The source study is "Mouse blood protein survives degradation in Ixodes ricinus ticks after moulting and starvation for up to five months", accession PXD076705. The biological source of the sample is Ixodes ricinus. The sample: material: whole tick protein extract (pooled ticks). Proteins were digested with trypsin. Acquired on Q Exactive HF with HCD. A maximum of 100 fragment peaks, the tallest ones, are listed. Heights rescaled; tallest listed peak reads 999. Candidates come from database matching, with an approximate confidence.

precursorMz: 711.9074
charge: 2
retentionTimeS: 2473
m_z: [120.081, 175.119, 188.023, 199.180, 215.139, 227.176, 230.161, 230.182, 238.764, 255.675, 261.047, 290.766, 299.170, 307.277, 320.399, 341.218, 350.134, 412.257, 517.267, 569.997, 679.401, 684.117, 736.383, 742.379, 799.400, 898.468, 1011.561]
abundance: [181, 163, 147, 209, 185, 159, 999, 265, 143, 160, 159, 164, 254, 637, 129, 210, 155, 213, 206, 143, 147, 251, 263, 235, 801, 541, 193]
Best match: LLNALVGPQPGSTR
Estimated probability: 0.99
Other candidates: none found
PTMs: none
Elemental formula: C62H107N19O19
Calculated monoisotopic mass: 1421.7991 Da
Bonds covered: 8 of 13
Neutral mass: 1421.800 Da
Fragment annotation:
m/z 175.12: y1
m/z 199.18: a2
m/z 227.18: b2
m/z 299.17: internal LNA
m/z 341.22: b3
m/z 412.26: b4
m/z 517.27: y5
m/z 742.38: y7
m/z 799.40: y8
m/z 898.47: y9
m/z 1011.56: y10